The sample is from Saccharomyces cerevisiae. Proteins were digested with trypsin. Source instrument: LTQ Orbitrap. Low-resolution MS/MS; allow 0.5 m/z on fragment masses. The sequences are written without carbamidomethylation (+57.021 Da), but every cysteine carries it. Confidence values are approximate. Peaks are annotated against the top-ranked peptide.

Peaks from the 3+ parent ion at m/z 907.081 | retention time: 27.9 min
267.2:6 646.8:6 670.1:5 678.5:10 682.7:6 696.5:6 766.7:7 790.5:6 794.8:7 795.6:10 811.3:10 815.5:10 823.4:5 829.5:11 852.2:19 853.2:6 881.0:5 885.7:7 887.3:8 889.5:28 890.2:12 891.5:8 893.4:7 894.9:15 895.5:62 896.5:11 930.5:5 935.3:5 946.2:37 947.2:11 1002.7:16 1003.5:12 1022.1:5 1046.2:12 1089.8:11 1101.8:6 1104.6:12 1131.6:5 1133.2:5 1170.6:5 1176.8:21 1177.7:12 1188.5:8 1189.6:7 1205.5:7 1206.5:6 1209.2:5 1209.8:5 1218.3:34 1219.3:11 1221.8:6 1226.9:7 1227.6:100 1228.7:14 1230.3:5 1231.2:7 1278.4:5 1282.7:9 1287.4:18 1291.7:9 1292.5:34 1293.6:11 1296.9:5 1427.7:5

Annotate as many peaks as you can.
y6+ = 678.5, y7+ = 815.5, y10+ = 1104.6, y11+ = 1205.5, y12+ = 1292.5, y12++ = 646.8, y15++ = 766.7, y16++ = 794.8, y17++ = 823.4, y18++ = 852.2, y19++ = 895.5, y20++ = 946.2, y21++ = 1002.7, y22++ = 1046.2, y23++ = 1089.8, y24++ = 1133.2, y25++ = 1176.8, y27++ = 1291.7, b2+ = 267.2, b8+ = 829.5, b9+ = 930.5, b12+ = 1131.6, b13+ = 1188.5, b16+ = 1427.7, b23++ = 1101.8, b27++ = 1287.4, y26-H2O++ = 1218.3, y27-H2O++ = 1282.7, b8-H2O+ = 811.3, b13-H2O+ = 1170.6, b20-H2O++ = 893.4, b13+ iso1 = 1189.6, y11+ iso1 = 1206.5, y12+ iso1 = 1293.6

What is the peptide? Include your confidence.
HETSSSSITSGGGPAASTTSTHCSGNIK
Est. probability: 0.99